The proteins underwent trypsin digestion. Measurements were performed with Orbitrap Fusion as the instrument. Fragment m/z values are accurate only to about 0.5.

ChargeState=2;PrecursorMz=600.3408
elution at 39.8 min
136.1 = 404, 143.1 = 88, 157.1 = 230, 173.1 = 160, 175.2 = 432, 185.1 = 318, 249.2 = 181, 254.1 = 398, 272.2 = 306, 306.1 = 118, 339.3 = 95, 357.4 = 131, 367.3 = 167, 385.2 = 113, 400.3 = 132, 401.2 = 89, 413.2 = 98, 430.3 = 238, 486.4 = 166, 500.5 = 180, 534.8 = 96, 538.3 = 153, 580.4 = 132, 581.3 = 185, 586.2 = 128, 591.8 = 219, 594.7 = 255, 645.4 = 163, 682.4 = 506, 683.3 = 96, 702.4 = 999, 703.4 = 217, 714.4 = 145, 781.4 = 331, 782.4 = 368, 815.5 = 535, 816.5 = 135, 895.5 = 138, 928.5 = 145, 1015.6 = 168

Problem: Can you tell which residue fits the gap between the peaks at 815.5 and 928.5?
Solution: The gap comes to 113.0. The residue that fits is leucine or isoleucine (L/I), residue mass 113.1.

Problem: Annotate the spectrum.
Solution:
mz,ion
175.2,y1 +R
430.3,y4 +PSA
645.4,y6 +SQ
702.4,y7 +G
815.5,y8 +I
928.5,y9 +L
1015.6,y10 +S
185.1,b2 +LA
272.2,b3 +S
385.2,b4 +L
413.2,y4-NH3
254.1,b3-H2O
367.3,b4-H2O
357.4,a4
157.1,y1-H2O or a2
703.4,y7 iso1
816.5,y8 iso1

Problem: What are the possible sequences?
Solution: LASLIGSQPSAR
ID confidence: firm

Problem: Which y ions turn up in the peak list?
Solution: y1, y4, y6, y7, y8, y9 and y10.